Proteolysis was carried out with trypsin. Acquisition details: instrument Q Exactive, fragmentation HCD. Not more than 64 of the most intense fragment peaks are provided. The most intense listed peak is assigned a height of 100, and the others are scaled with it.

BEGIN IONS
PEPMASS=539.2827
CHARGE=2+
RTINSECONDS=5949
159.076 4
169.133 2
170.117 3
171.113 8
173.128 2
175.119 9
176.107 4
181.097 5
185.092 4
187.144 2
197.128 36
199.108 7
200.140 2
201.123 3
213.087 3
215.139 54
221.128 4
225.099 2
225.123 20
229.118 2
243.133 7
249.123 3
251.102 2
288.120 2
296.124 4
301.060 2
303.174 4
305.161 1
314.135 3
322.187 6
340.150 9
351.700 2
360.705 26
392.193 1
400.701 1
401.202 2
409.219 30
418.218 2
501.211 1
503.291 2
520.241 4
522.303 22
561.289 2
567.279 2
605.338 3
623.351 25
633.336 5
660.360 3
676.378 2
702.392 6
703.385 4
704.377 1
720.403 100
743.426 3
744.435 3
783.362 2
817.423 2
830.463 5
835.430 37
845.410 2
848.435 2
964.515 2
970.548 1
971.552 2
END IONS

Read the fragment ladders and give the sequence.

The precursor sits at m/z 539.2827 with charge 2+, so the neutral mass is 1076.551 Da.

Reading from the C-terminal end, the y series starts at water plus a proton (19.018):
y1 175.119: +156.101 = R
y2 322.187: +147.068 = F
y3 409.219: +87.032 = S
y4 522.303: +113.084 = L/I
y5 623.351: +101.048 = T
y6 720.403: +97.052 = P
y7 835.430: +115.027 = D
Last y ion to whole peptide (MH+): 242.13 = a gap (could be E + L/I, or K + N, in either order)

Partial sequence: {242.13}DPTLSFR. L is written for L/I.

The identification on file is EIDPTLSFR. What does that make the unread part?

Gap 242.13 -> EI (242.127)
Its calculated mass is 1076.550 Da, and the precursor gives 1076.551.

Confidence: secure
Annotated peaks:
720.403 → y(6)
215.139 → a(2)
835.430 → y(7)
409.219 → y(3)
360.705 → y(6)++
623.351 → y(5)
522.303 → y(4)
225.123 → b(2)-H2O
175.119 → y(1)
340.150 → b(3)-H2O
171.113 → internal-PT-CO
243.133 → b(2)
199.108 → internal-PT
702.392 → y(6)-H2O
322.187 → y(2)
181.097 → internal-PT-H2O
185.092 → internal-DP-CO
303.174 → y(5)-H2O++
296.124 → internal-DPT-H2O
213.087 → internal-DP
314.135 → internal-DPT
605.338 → y(5)-H2O
201.123 → internal-LS
817.423 → y(7)-H2O
229.118 → internal-ID
173.128 → internal-LS-CO
351.700 → y(6)-H2O++
418.218 → y(7)++
392.193 → y(3)-NH3
305.161 → y(2)-NH3